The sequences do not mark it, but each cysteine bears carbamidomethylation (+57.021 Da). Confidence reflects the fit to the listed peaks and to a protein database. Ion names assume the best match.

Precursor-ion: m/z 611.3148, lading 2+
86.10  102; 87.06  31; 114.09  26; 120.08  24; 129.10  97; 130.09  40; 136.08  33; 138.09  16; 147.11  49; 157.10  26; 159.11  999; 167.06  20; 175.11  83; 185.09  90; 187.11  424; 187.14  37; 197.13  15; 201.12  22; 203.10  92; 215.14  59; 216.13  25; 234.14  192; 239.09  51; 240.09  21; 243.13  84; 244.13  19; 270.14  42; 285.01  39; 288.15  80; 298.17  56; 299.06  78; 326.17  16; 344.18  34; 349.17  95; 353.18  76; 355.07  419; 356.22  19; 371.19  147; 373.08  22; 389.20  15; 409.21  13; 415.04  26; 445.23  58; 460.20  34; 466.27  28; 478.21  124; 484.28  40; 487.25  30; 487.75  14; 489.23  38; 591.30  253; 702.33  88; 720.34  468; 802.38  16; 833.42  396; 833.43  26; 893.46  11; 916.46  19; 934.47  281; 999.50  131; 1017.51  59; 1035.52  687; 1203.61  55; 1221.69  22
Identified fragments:
86.10,imm. L/I
129.10,y1-H2O+
130.09,y1-NH3+
147.11,y1+
159.11,a2+
175.11,internal TT-CO
185.09,internal TT-H2O
187.11,b2+
187.14,internal TI-CO
197.13,internal TI-H2O
201.12,internal VT
203.10,internal TT
215.14,internal TI
216.13,y2-H2O+
234.14,y2+
243.13,internal IE
270.14,b3-H2O+
288.15,b3+
326.17,internal TIE-H2O
344.18,internal TIE
349.17,y3+
356.22,internal IEI
371.19,b4-H2O+
389.20,b4+
445.23,internal TTIE
460.20,y4-H2O+
478.21,y4+
484.28,b5-H2O+
591.30,y5+
702.33,y6-H2O+
720.34,y6+
833.42,y7+
916.46,y8-H2O+
934.47,y8+
1017.51,y9-H2O+
1035.52,y9+
First choice: SVTTIEIEDSK
Confidence in the match: high, 99%
PTMs: none
Theoretical neutral mass: 1220.6136 Da
Mass error: +1.2 ppm
Explained intensity: 80%
Bond coverage: 9 of 10
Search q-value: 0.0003
Protein's organism: Flavobacterium johnsoniae
Neutral mass: 1220.615 Da

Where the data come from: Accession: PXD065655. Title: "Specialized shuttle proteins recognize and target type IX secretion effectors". The sample was obtained from Flavobacterium johnsoniae. Sample conditions: strain: CJ1827 (streptomycin-resistant derivative of ATCC 17061); material: cell lysate; medium: Casitone Yeast Extract (CYE); extract: anti-GFP co-immunoprecipitation after DSSO cross-linking. Protein digestion was performed with trypsin. Recorded on Q Exactive Plus. Fragment peaks have been charge-reduced to 1+ wherever their charge could be determined.